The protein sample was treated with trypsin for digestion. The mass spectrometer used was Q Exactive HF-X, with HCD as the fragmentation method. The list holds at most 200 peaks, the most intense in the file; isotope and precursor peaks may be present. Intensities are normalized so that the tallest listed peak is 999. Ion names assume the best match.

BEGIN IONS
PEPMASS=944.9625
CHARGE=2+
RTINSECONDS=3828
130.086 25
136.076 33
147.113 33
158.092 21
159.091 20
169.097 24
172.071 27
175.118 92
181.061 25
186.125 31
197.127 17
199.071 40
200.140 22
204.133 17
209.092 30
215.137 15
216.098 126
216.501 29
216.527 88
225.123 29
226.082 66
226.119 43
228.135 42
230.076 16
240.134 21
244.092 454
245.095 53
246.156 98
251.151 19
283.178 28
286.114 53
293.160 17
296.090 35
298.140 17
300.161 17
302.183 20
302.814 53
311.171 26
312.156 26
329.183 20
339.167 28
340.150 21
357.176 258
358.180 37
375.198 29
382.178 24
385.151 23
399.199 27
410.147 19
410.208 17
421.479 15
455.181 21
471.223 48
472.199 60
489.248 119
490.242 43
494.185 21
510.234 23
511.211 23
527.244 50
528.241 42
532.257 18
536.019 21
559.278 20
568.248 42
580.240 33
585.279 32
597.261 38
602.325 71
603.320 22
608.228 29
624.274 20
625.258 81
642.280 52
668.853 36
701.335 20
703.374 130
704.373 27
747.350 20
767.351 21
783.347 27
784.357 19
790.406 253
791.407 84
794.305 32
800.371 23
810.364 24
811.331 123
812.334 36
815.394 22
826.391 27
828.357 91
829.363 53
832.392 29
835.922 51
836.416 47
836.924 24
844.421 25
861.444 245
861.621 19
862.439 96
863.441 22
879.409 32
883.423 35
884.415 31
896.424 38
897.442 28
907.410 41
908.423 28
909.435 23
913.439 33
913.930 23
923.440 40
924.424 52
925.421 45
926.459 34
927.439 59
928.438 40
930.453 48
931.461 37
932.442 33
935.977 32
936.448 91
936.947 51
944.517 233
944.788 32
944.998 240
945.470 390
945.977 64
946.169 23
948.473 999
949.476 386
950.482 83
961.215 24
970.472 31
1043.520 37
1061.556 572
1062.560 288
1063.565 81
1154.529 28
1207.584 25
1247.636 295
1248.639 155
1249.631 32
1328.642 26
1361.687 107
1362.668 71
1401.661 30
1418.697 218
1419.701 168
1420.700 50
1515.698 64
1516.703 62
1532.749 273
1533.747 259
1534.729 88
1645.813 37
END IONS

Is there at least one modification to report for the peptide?
Nope.

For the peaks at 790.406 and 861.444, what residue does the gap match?
The residue mass of alanine (A) is 71.037, which matches the gap of 71.038.

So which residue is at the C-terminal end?
R = arginine.

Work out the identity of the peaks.
175.118 y1 +R
246.156 y2 +A
375.198 y3 +E
602.325 y5 +IN
703.374 y6 +T
790.406 y7 +S
861.444 y8 +A
948.473 y9 +S
1061.556 y10 +I
1247.636 y11 +W
1361.687 y12 +N
1418.697 y13 +G
1532.749 y14 +N
1645.813 y15 +I
244.092 b2 +NE
357.176 b3 +I
471.223 b4 +N
528.241 b5 +G
642.280 b6 +N
828.357 b7 +W
158.092 y1-NH3
844.421 y8-NH3
930.453 y9-H2O
1401.661 y13-NH3
701.335 y13-NH3(2+)
226.082 b2-H2O
339.167 b3-H2O
340.150 b3-NH3
510.234 b5-H2O
511.211 b5-NH3
624.274 b6-H2O
625.258 b6-NH3
811.331 b7-NH3
923.440 b8-H2O
924.424 b8-NH3
216.098 a2
329.183 a3
800.371 a7
936.448 prec-NH3(2+)
172.071 NG internal
197.127 TI-H2O internal
200.140 IN-CO internal
215.137 TI internal
228.135 IN internal
286.114 NGN internal
399.199 INGN internal
159.091 immonium W
245.095 b2+i
358.180 b3+i
704.373 y6+i
791.407 y7+i
812.334 b7-NH3+i
829.363 b7+i
925.421 b8-NH3+i
931.461 y9-H2O+i
936.947 prec-NH3(2+)+i
949.476 y9+i
950.482 y9+2i
1062.560 y10+i
1063.565 y10+2i
1248.639 y11+i
1419.701 y13+i
1420.700 y13+2i
1533.747 y14+i

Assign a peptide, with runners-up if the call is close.
NEINGNWISASTINEAR (confident, 99%)